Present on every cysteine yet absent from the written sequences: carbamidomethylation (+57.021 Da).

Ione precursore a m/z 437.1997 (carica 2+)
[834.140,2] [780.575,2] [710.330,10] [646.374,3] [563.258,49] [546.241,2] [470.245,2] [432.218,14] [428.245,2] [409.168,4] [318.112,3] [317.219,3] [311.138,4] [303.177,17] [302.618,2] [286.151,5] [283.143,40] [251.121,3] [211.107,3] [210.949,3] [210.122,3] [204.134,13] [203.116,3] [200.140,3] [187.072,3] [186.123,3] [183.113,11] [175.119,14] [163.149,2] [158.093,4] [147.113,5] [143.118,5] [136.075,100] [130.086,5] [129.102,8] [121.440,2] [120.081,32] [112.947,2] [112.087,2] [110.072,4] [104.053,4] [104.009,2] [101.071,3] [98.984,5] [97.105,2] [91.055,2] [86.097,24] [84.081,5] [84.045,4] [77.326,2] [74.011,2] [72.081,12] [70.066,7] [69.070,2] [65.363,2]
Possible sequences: {"YFMEGAR": "99%"}
Formula: C39H56N10O11S | Mass error: -0.3 ppm | Explained intensity: 64% | Backbone bonds with an ion: 5 of 6 | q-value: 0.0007 | Protein: linoleate 8R-lipoxygenase (ASPBRDRAFT_127895, A0A1L9UH05) | Location: 930-936 | Taxon: Aspergillus brasiliensis | Order not fixed by the main ion series: G5-A6
Annotated peaks:
immonium E-H2O	84.045
immonium M	104.053
immonium R-NH3	112.087
immonium F	120.081
immonium Y	136.075
y1-NH3	158.093
y1	175.119
internal EG	187.072
a2	283.143
y3-NH3	286.151
y3	303.177
b2	311.138
internal MEG	318.112
y4	432.218
y5	563.258
y6	710.330

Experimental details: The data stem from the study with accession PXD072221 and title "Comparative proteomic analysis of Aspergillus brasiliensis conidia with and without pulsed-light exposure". Species: Aspergillus brasiliensis CBS 101740. Recorded for this sample: strain: CBS 101740; material: conidia; treatment: pulsed light; dose: 1.24 J/cm2. The proteins were cleaved with trypsin. Mass spectrometer used: Q Exactive HF.